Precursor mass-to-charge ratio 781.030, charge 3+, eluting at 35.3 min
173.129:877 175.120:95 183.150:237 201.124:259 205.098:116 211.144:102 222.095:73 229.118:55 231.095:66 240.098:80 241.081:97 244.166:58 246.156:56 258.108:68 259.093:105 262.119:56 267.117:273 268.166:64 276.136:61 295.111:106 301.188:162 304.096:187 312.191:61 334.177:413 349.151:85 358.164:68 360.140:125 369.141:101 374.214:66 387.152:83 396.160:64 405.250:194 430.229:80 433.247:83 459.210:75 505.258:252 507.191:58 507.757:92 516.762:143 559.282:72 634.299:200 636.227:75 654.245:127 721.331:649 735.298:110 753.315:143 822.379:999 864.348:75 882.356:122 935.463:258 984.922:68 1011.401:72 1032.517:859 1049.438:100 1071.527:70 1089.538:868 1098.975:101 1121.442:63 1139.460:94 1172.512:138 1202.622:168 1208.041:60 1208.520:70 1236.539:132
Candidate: MYTEEVEEQLGPLTSEMQAR
Match confidence: near certain, 99%
Alternatives: nothing close
Calculated monoisotopic mass: 2340.0614 Da; Explained intensity: 70%; Observed mass: 2340.068 Da; Order taken from the database: M1-Y2
Ion assignments:
173.129 877 unassigned
175.120 95 y(1)
183.150 237 int(PL-CO)
201.124 259 int(EV-CO)
205.098 116 unassigned
211.144 102 int(PL)
222.095 73 unassigned
229.118 55 int(EV)
231.095 66 unassigned
240.098 80 int(EQ-H2O)
241.081 97 int(EE-H2O)
244.166 58 unassigned
246.156 56 y(2)
258.108 68 int(EQ)
259.093 105 int(EE)
262.119 56 unassigned
267.117 273 a(2)
268.166 64 int(LGP)
276.136 61 unassigned
295.111 106 b(2)
301.188 162 unassigned
304.096 187 unassigned
312.191 61 int(PLT)
334.177 413 unassigned
349.151 85 unassigned
358.164 68 int(EEV)
360.140 125 int(TEE)
369.141 101 int(EEQ-H2O)
374.214 66 y(3)
387.152 83 int(EEQ)
396.160 64 b(3)
405.250 194 unassigned
430.229 80 unassigned
433.247 83 unassigned
459.210 75 int(TEEV)
505.258 252 y(4)
507.191 58 b(4)-H2O
507.757 92 y(9)-H2O²⁺
516.762 143 y(9)²⁺
559.282 72 unassigned
634.299 200 y(5)
636.227 75 unassigned
654.245 127 b(5)
721.331 649 y(6)
735.298 110 b(6)-H2O
753.315 143 b(6)
822.379 999 y(7)
864.348 75 b(7)-H2O
882.356 122 b(7)
935.463 258 y(8)
984.922 68 unassigned
1011.401 72 b(8)
1032.517 859 y(9)
1049.438 100 unassigned
1071.527 70 y(10)-H2O
1089.538 868 y(10)
1098.975 101 unassigned
1121.442 63 b(9)-H2O
1139.460 94 b(9)
1172.512 138 unassigned
1202.622 168 y(11)
1208.041 60 unassigned
1208.520 70 unassigned
1236.539 132 unassigned

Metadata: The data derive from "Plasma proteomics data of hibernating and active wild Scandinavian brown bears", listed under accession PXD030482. In terms of species, the sample is from Ursus arctos arctos. Sample conditions: material: blood plasma (EDTA); extract: 50K MWCO filter permeate. Peptides were generated by digestion with trypsin. The fragmentation method was HCD, and the measurements were made on Q Exactive HF.